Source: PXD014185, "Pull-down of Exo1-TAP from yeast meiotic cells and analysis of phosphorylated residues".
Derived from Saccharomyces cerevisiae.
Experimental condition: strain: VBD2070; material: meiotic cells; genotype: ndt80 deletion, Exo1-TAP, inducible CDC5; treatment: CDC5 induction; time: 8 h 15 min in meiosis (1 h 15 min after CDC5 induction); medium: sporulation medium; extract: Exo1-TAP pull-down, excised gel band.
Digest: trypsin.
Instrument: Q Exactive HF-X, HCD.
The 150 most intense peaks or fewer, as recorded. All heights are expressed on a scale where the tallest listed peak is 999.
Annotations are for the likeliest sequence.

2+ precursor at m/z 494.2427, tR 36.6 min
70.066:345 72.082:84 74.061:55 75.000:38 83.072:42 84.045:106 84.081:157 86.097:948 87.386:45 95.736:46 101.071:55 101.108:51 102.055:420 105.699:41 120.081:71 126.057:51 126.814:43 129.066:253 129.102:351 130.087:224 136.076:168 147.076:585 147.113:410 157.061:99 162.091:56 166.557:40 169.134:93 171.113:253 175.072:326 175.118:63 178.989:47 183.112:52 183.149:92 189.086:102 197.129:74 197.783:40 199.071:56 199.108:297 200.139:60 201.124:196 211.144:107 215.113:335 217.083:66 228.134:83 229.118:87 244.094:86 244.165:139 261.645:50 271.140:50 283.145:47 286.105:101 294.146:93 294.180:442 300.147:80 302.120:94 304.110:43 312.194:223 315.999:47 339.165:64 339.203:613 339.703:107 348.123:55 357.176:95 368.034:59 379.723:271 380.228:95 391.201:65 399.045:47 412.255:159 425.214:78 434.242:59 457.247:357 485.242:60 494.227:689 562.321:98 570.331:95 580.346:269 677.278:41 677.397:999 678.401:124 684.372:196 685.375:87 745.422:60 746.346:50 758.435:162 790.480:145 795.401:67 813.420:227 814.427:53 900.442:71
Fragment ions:
147.113  y1
294.180  y2
457.247  y3
570.331  y4
684.372  y5
813.420  y6
900.442  y7
175.072  b2
304.110  b3
129.102  y1-H2O
130.087  y1-NH3
795.401  y6-H2O
157.061  b2-H2O
286.105  b3-H2O
677.278  b6-NH3
147.076  a2
485.242  precursor-H2O++
339.165  int(ENI-H2O)
357.176  int(ENI)
391.201  int(NIY)
84.045  E-H2O immonium
84.081  K-NH3 immonium
86.097  L/I immonium
101.108  K immonium
102.055  E immonium
120.081  F immonium
136.076  Y immonium
685.375  y5 M+1
814.427  y6 M+1
Suggested sequence: SSENIYFK
Estimated confidence: 99%
Competing matches: none
Mods: none | Elemental formula: C45H66N10O15 | Theoretical neutral mass: 986.4709 Da | Backbone bonds with an ion: 7 of 7